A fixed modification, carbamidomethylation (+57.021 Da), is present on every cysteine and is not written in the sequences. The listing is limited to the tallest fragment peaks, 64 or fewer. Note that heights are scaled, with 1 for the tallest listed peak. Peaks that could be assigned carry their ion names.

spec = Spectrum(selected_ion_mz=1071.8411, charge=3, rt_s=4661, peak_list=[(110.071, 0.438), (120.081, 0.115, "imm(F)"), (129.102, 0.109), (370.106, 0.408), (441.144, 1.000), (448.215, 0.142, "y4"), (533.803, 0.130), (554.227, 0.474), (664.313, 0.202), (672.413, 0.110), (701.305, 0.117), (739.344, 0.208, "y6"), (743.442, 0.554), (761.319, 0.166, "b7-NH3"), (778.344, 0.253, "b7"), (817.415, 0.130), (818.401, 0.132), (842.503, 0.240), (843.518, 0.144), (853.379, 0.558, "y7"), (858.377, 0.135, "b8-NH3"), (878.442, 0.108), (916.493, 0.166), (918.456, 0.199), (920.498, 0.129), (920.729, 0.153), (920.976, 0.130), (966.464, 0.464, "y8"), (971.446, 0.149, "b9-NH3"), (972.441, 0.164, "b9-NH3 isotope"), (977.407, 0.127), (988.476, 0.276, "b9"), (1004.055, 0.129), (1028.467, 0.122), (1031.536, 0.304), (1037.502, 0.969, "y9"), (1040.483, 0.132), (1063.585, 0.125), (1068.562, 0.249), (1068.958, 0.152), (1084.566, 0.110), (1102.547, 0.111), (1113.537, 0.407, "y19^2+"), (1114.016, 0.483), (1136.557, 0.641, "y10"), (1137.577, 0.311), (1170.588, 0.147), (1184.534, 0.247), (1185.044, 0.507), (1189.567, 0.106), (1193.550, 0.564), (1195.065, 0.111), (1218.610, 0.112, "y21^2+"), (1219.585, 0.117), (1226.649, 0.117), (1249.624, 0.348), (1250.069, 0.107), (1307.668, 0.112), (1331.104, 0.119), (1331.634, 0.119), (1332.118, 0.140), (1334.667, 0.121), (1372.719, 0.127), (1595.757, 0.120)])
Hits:
- IDSSNFNPLPYWNAGCQLVALNYQSEGR	high, 90%
Chemical formula: C142H209N39O45S
Bonds covered: 8 of 27
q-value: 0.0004
Protein match: 1-phosphatidylinositol 4,5-bisphosphate phosphodiesterase eta-1 (PLCH1, Q4KWH8)
Residues: 662-689
Protein's organism: Homo sapiens
Residues the ladder does not order: I1-N7, P8-L9, P10-L18, Y23-Q24, S25-R28

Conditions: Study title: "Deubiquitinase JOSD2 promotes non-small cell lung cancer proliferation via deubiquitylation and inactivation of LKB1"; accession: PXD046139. This one is from Homo sapiens. The study asks how the deubiquitinase JOSD2 promotes non-small cell lung cancer growth, and it identifies LKB1 as a substrate whose kinase activity JOSD2 suppresses. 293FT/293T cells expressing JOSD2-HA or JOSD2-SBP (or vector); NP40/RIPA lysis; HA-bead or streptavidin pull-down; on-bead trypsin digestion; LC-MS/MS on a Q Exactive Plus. Experimental condition: material: cell lysate affinity pull-down. The enzyme used for digestion was trypsin. The peptide ions were fragmented by HCD; the mass spectrometer was Q Exactive Plus.